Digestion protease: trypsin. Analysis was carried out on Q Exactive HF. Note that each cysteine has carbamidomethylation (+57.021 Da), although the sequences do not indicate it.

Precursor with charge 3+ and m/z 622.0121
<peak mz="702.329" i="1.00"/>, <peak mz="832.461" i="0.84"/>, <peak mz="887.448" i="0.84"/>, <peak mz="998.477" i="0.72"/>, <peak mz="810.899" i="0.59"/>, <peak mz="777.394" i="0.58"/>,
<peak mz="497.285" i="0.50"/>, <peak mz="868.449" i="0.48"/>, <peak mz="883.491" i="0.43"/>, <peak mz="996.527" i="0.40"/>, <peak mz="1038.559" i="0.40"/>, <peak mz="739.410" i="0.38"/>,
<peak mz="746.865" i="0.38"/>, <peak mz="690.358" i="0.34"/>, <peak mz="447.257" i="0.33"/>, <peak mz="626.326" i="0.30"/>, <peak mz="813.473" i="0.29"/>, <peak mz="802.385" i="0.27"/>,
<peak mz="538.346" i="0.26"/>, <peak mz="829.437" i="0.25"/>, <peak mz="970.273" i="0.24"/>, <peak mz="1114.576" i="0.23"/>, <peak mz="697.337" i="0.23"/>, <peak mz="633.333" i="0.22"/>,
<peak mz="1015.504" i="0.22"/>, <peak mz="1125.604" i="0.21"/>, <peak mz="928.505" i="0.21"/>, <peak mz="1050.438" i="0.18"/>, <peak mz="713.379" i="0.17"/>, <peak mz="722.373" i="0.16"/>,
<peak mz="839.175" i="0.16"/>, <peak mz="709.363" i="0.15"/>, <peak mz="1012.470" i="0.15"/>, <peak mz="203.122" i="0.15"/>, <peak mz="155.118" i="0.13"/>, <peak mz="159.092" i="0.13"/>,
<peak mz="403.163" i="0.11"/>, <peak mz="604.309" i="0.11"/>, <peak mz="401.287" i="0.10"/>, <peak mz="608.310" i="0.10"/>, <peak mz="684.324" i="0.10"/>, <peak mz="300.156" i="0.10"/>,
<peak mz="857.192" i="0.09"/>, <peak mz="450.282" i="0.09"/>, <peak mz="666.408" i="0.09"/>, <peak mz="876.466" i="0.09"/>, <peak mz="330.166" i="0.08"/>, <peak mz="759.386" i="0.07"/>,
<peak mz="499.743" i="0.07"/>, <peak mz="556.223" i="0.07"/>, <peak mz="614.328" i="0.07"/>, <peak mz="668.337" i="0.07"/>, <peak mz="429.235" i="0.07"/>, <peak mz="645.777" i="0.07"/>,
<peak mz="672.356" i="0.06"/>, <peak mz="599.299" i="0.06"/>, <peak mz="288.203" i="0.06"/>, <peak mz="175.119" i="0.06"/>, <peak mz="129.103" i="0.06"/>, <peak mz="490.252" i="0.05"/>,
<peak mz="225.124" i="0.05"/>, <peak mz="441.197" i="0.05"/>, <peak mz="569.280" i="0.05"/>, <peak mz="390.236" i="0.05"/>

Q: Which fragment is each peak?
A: y1 = 175.119, y5 = 497.285, y6 = 626.326, y7 = 739.410, y8 = 868.449, y10 = 1038.559, b6 = 713.379, b8 = 883.491, b10 = 1125.604, y6-H2O = 608.310, int. EIG = 300.156

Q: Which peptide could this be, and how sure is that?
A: KLEVNEIGIEIEPAGPR
ID confidence: 0.99
Alternative assignments: none in contention